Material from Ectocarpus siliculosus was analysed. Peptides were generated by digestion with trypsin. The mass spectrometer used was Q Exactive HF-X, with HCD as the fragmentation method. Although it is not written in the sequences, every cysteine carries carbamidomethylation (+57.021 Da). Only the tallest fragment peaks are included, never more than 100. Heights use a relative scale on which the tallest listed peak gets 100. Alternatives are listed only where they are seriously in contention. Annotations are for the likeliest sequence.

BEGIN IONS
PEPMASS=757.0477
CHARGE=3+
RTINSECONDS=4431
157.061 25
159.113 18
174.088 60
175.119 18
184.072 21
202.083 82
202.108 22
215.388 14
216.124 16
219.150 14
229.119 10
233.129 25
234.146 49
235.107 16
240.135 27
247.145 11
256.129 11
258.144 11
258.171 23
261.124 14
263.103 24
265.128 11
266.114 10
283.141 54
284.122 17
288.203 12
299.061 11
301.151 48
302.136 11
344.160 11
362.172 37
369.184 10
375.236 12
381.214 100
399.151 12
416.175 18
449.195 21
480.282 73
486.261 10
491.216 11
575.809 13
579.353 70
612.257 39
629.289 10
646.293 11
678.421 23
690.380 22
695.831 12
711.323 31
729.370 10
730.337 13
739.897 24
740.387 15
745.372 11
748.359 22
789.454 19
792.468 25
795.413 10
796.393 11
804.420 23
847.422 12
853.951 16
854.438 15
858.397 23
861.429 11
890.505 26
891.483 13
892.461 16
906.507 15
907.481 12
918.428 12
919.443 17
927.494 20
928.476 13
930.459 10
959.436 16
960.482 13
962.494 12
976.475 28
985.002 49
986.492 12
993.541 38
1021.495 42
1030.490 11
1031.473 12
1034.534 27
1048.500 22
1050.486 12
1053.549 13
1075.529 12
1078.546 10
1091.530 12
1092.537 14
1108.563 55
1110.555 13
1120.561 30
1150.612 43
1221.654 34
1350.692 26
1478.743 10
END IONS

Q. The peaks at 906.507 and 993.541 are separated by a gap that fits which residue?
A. The peaks are 87.034 apart, matching serine (S) with residue mass 87.032.

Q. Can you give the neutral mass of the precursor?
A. (m/z − 1.00728) × 3 = 2268.121 Da.

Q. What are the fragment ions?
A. 234.146 = y2+ +SK, 381.214 = y3+ +F, 480.282 = y4+ +V, 579.353 = y5+ +V, 678.421 = y6+ +V, 792.468 = y7+ +N, 906.507 = y8+ +N, 993.541 = y9+ +S, 1108.563 = y10+ +D, 1221.654 = y11+ +I, 1350.692 = y12+ +E, 739.897 = y13++ +K, 804.420 = y14++ +E, 853.951 = y15++ +V, 927.494 = y16++ +F, 985.002 = y17++ +D, 1034.534 = y18++ +V, 202.083 = b2+ +NS, 301.151 = b3+ +V, 416.175 = b4+ +D, 1048.500 = b9+, 1091.530 = y10-NH3+, 795.413 = y14-H2O++, 184.072 = b2-H2O+, 283.141 = b3-H2O+, 284.122 = b3-NH3+, 399.151 = b4-NH3+, 1030.490 = b9-H2O+, 1031.473 = b9-NH3+, 730.337 = b13-H2O++, 174.088 = a2+, 219.150 = internal FV-CO, 229.119 = internal VE, 235.107 = internal FS, 240.135 = internal EK-H2O, 247.145 = internal FV, 258.144 = internal EK, 263.103 = internal DF, 302.136 = internal SVD, 362.172 = internal VDF, 491.216 = internal DFVE, 1092.537 = y10-NH3+ 13C

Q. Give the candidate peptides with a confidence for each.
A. NSVDFVEKEIDSNNVVVFSK
Match confidence: firm, 99%
Not ruled out: none found

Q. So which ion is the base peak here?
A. At m/z 381.214: y3+, corresponding to the last 3 residues (FSK), charge 1+.

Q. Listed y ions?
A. y2, y3, y4, y5, y6, y7, y8, y9, y10, y11, y12, y13, y14, y15, y16, y17 and y18.